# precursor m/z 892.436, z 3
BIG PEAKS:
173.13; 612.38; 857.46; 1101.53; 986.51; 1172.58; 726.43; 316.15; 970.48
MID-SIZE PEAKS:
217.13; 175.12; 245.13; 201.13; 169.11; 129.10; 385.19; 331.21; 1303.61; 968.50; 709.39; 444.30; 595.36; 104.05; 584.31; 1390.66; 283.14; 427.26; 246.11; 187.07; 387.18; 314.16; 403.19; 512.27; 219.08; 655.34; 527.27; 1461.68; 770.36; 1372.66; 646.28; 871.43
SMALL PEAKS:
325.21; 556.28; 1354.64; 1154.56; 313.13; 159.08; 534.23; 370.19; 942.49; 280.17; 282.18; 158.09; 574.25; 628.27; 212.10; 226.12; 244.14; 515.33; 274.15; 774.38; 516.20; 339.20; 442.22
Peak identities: y1 (175.12) | y3 (331.21) | y4 (444.30) | y5 (515.33) | y6 (612.38) | y7 (726.43) | y8 (857.46) | y9 (986.51) | y10 (1101.53) | y11 (1172.58) | y12 (1303.61) | y13 (1390.66) | y14 (1461.68) | b2 (201.13) | b3 (316.15) | b9 (871.43) | b10 (970.48) | b14 (1372.66) | y1-NH3 (158.09) | y6-NH3 (595.36) | y7-NH3 (709.39) | y9-H2O (968.50) | y11-H2O (1154.56) | b7-H2O (628.27) | b14-H2O (1354.64) | a2 (173.13) | a10 (942.49) | DA internal (187.07) | NP internal (212.10) | PF-CO internal (217.13) | SM internal (219.08) | PF internal (245.13) | PAL internal (282.18) | NPA internal (283.14) | PALG internal (339.20) | Imm-M (104.05)
Top hit: SLDAGSDKPVPFASMADEMNPALGVR, secure
PTMs: none; Molecular formula: C114H183N31O39S2; Theoretical neutral mass: 2674.2731 Da; Share of listed intensity explained: 75%; Protein: Phosphoenolpyruvate-protein phosphotransferase (Cgl1933, Q8NP83); Protein's organism: Corynebacterium glutamicum; Precursor neutral mass: 2674.286 Da; Stretches of unproven order: S1-L2, A4-P9, P11-F12, G24-V25

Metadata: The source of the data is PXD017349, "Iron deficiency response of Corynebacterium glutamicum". In terms of species, the sample is from Corynebacterium glutamicum ATCC 13032. Sample conditions: strain: ATCC 13032; genotype: wild type; material: cells; medium: glucose minimal medium; time: late exponential phase; treatment: regular iron; dose: 36 µM iron. The proteins had been digested by trypsin. Mass spectrometer: TripleTOF 6600.